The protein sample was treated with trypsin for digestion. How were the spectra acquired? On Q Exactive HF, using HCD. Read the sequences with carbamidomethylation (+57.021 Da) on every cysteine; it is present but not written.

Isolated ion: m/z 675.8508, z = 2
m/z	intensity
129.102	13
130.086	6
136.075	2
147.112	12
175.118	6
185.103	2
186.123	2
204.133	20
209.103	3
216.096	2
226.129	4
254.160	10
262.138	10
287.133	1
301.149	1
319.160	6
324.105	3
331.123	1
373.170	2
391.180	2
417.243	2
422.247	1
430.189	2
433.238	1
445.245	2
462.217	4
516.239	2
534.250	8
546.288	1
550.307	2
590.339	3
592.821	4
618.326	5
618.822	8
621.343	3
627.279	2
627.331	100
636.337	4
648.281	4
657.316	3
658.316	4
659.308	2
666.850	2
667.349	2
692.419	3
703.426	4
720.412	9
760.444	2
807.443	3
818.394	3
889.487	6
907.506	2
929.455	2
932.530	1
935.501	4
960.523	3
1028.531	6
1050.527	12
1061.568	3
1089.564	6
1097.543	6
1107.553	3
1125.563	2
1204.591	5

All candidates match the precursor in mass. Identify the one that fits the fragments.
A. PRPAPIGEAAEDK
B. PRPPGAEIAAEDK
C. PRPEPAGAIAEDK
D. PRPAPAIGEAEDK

D fits best. b and y ions matched to peaks: 14 for A, 12 for B, 12 for C and 18 for D.

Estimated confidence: confident
Peak annotations:
m/z 129.102: y1-H2O
m/z 130.086: y1-NH3
m/z 147.112: y1
m/z 254.160: b2
m/z 262.138: y2
m/z 373.170: y3-H2O
m/z 391.180: y3
m/z 422.247: b4
m/z 445.245: b9 2+
m/z 462.217: y4
m/z 590.339: b6
m/z 618.326: y12-H2O 2+
m/z 627.331: y12 2+
m/z 648.281: y6
m/z 666.850: precursor-H2O 2+
m/z 667.349: precursor-H2O 2+ iso1
m/z 703.426: b7
m/z 760.444: b8
m/z 889.487: b9
m/z 929.455: y9
m/z 932.530: a10
m/z 960.523: b10
m/z 1061.568: a11
m/z 1089.564: b11
m/z 1097.543: y11
m/z 1204.591: b12